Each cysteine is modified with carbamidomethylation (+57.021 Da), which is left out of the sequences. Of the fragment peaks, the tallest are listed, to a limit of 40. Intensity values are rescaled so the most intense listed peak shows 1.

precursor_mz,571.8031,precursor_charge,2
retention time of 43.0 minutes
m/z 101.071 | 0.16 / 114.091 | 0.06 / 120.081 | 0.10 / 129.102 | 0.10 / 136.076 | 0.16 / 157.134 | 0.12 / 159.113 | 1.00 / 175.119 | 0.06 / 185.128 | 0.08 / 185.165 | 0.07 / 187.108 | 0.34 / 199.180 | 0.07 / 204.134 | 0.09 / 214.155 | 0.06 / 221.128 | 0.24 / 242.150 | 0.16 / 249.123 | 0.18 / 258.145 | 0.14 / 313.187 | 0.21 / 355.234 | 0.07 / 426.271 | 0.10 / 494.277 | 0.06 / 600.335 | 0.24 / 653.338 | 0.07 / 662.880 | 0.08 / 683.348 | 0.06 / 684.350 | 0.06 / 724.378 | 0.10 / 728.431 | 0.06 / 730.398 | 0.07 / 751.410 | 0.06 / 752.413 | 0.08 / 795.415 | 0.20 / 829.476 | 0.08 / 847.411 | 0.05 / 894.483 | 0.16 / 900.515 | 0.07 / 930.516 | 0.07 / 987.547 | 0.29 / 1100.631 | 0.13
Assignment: TFVAAYFAPR
ID confidence: 0.99
Mods: none | Chemical formula: C56H79N13O13 | Monoisotopic mass: 1141.5920 Da | Explained intensity: 25% | Bonds covered: 4 of 9 | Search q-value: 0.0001 | From protein: Dihydroorotate dehydrogenase (quinone) (pyrD, A0A8G1ZL53) | Location: 37-46 | Organism: Streptomyces albidoflavus | Observed mass: 1141.592 Da
Marked peaks:
m/z 101.071 | 0.16 = ? / 114.091 | 0.06 = ? / 120.081 | 0.10 = imm(F) / 129.102 | 0.10 = ? / 136.076 | 0.16 = imm(Y) / 157.134 | 0.12 = ? / 159.113 | 1.00 = ? / 175.119 | 0.06 = y1 / 185.128 | 0.08 = ? / 185.165 | 0.07 = ? / 187.108 | 0.34 = ? / 199.180 | 0.07 = ? / 204.134 | 0.09 = ? / 214.155 | 0.06 = ? / 221.128 | 0.24 = a2 / 242.150 | 0.16 = VAA internal / 249.123 | 0.18 = b2 / 258.145 | 0.14 = ? / 313.187 | 0.21 = ? / 355.234 | 0.07 = ? / 426.271 | 0.10 = ? / 494.277 | 0.06 = ? / 600.335 | 0.24 = ? / 653.338 | 0.07 = ? / 662.880 | 0.08 = ? / 683.348 | 0.06 = ? / 684.350 | 0.06 = ? / 724.378 | 0.10 = y6 / 728.431 | 0.06 = ? / 730.398 | 0.07 = ? / 751.410 | 0.06 = ? / 752.413 | 0.08 = ? / 795.415 | 0.20 = y7 / 829.476 | 0.08 = ? / 847.411 | 0.05 = ? / 894.483 | 0.16 = y8 / 900.515 | 0.07 = ? / 930.516 | 0.07 = ? / 987.547 | 0.29 = ? / 1100.631 | 0.13 = ?

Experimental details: Protein cleavage by trypsin. The fragmentation method was HCD, and the measurements were made on Orbitrap Exploris 480.